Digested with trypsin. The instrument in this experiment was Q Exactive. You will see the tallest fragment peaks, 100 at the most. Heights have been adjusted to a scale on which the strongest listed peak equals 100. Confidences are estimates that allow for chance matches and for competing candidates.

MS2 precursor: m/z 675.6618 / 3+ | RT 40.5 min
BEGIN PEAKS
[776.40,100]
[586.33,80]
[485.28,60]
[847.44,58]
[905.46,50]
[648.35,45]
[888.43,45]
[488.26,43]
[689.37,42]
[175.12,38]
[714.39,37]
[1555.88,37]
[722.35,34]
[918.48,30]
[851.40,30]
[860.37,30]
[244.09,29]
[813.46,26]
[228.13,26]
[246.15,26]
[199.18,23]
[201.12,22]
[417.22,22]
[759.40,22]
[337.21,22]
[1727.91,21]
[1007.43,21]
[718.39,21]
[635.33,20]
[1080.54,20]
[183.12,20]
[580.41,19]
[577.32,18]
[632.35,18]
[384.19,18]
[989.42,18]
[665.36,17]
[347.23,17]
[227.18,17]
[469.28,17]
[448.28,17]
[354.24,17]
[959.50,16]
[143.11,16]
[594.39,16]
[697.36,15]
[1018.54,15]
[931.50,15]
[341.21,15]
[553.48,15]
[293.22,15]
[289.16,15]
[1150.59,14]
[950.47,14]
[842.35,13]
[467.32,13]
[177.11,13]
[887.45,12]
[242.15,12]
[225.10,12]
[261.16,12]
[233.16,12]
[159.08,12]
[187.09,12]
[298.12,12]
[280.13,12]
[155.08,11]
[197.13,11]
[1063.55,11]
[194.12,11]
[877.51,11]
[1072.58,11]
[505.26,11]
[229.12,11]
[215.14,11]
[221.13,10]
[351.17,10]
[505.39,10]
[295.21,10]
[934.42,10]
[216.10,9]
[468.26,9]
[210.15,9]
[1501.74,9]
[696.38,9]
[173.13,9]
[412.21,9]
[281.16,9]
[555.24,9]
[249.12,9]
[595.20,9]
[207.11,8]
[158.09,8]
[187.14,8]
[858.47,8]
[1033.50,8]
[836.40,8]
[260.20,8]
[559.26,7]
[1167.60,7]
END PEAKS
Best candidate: EKEADTGEFLQEAETSLK
Confidence in the match: fairly confident, 90%
Not ruled out: nothing close
Chemical formula: C86H137N21O35 | Calculated mass: 2023.9586 Da | Mass error: +2.5 ppm | Explained intensity: 17% | Bonds covered: 8 of 17 | Source protein: Thiamine phosphate synthase (LOC112291515, A0A7I4FCB2) | Order taken from the database: E1-E8, Q11-E12, L17-K18
Annotation:
- y2, 260.20
- y3, 347.23
- y4, 448.28
- y5, 577.32
- y5²⁺, 289.16
- y6, 648.35
- y8, 905.46
- y9, 1018.54
- b8, 860.37
- b9, 1007.43
- y8-H2O, 887.45
- y8-NH3, 888.43
- b5-H2O, 555.24
- b8-H2O, 842.35
- b9-H2O, 989.42